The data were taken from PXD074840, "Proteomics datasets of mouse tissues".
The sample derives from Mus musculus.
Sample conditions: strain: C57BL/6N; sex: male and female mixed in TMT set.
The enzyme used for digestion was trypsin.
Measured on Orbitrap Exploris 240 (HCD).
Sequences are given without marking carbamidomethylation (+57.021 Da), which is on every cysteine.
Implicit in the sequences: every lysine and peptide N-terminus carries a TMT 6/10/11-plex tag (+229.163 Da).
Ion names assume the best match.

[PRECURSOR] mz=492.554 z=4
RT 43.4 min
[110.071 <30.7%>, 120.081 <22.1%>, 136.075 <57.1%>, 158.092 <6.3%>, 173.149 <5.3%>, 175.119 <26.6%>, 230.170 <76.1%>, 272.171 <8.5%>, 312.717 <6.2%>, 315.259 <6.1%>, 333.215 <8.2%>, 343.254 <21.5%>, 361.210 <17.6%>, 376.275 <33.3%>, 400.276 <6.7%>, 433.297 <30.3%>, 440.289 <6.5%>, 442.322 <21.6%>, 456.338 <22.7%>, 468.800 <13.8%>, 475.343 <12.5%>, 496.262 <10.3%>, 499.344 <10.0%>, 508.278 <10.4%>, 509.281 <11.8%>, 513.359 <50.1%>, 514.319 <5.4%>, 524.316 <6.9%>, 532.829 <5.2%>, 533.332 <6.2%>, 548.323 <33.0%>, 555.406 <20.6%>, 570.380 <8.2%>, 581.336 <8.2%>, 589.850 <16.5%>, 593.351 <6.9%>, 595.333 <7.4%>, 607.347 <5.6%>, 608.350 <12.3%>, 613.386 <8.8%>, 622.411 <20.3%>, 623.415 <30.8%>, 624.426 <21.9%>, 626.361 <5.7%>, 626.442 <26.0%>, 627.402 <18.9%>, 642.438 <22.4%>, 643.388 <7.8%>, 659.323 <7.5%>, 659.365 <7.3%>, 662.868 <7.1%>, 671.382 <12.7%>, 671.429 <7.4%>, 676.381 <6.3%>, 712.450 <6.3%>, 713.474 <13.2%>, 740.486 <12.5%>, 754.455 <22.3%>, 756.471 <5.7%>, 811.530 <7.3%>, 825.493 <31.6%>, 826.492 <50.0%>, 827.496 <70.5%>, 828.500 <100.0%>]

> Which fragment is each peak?
230.170 is tag ion | 136.075 is imm Y | 513.359 is b3+ | 110.071 is imm H | 175.119 is y1+ | 626.442 is b4+ | 442.322 is b2+ | 343.254 is b1+ | 589.850 is y8++ | 468.800 is y6++ | 671.382 is y9++ | 272.171 is y2+ | 581.336 is y8-NH3++ | 662.868 is y9-NH3++ | 524.316 is y7-NH3++ | 440.289 is y5++ | 158.092 is y1-NH3+ | 533.332 is y7++ isotope | 315.259 is a1+ | 532.829 is y7++

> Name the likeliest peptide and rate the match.
- LVALYNQGHIKPR - 0.99

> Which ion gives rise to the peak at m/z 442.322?
The ion at m/z 442.322 is b2+, corresponding to the first 2 residues (LV), charge 1+.

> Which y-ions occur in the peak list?
y1, y2, y5, y6, y7, y8 and y9.

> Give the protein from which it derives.
Synaptic vesicle membrane protein VAT-1 homolog (Vat1, Q62465), residues 358 to 370.